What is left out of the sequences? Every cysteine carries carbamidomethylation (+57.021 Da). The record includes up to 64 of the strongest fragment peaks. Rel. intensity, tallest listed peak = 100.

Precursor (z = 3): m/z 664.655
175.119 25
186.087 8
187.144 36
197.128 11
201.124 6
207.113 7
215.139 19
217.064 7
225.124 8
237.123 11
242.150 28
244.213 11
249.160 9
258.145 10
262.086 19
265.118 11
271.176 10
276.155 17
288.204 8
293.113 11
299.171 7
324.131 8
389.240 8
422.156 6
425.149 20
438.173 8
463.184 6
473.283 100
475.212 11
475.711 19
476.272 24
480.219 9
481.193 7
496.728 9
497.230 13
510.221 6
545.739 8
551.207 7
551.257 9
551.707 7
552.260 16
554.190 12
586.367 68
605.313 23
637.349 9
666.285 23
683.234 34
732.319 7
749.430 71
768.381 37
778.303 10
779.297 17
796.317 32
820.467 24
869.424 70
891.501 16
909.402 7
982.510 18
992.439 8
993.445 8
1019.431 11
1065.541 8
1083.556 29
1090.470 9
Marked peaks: 276.155 = y2 +EK, 389.240 = y3 +I, 476.272 = y4 +S, 605.313 = y5 +E, 768.381 = y6 +Y, 869.424 = y7 +T, 982.510 = y8 +L, 1083.556 = y9 +T, 262.086 = b2 +M[Oxidation]N, 425.149 = b3 +Y, 554.190 = b4 +E, 683.234 = b5 +E, 796.317 = b6 +L, 909.402 = b7 +I, 258.145 = y2-H2O, 1065.541 = y9-H2O, 732.319 = b6-CH4SO, 778.303 = b6-H2O, 779.297 = b6-NH3, 992.439 = b8-H2O, 422.156 = int(YEE), 481.193 = int(TYES), 993.445 = b8-H2O M+1
Candidate: M[Oxidation]NYEELITLTYESIEK (firm)
Chemical formula: C88H138N18O32S
Monoisotopic mass: 1990.9445 Da
Share of listed intensity explained: 38%
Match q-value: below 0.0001
Order taken from the database: M1-N2, E15-K16

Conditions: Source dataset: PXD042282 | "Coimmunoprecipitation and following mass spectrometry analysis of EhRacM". Origin (species): Entamoeba histolytica HM-1:IMSS. The sample: strain: HM-1:IMSS; material: trophozoites; genotype: empty vector (pEhEx-HA mock); treatment: DSP crosslinking; medium: BIS medium; extract: anti-HA co-immunoprecipitation eluate. Protease used: trypsin. Analysis was carried out on Orbitrap Fusion Lumos.